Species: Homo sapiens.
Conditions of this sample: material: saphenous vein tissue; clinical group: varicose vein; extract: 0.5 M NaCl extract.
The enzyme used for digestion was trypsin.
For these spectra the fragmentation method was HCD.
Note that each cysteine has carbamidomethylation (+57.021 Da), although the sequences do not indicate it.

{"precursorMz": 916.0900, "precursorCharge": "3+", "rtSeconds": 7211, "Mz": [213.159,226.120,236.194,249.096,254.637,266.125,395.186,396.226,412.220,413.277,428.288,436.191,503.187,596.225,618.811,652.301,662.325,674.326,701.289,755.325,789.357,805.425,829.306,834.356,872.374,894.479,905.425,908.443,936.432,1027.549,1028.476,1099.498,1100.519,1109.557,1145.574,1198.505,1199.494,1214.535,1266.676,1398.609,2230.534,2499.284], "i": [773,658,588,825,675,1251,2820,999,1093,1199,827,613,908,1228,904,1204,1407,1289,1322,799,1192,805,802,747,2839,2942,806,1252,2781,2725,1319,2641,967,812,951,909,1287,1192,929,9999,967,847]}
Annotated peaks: 436.191 [y3 +TCR], 596.225 [y4 +C], 872.374 [y6 +YI], 1028.476 [y8 +GV], 1099.498 [y9 +A], 1214.535 [y10 +D], 1398.609 [y12 +PS], 905.425 [y16^2], 266.125 [b2 +HQ], 652.301 [b6], 789.357 [b7 +H], 395.186 [b7^2], 936.432 [b8 +F], 674.326 [b12^2], 755.325 [y13-NH3^2], 249.096 [b2-NH3], 908.443 [a8], 226.120 [QP internal], 412.220 [PSVQ internal]
Candidates: {"HQGSELHFPSVQPSDAGVYICTCR picked at isotope +1": "highly likely, 90%"}
PTMs: only the fixed ones | Elemental formula: C117H177N35O38S2 | Protein match: Basement membrane-specific heparan sulfate proteoglycan core protein (HSPG2, P98160) | Measured neutral mass: 2745.248 Da (M+1 peak) | Order not shown by the fragments: H1-Q2, G3-L6, P9-Q12, P13-S14, G17-V18, Y19-I20, T22-R24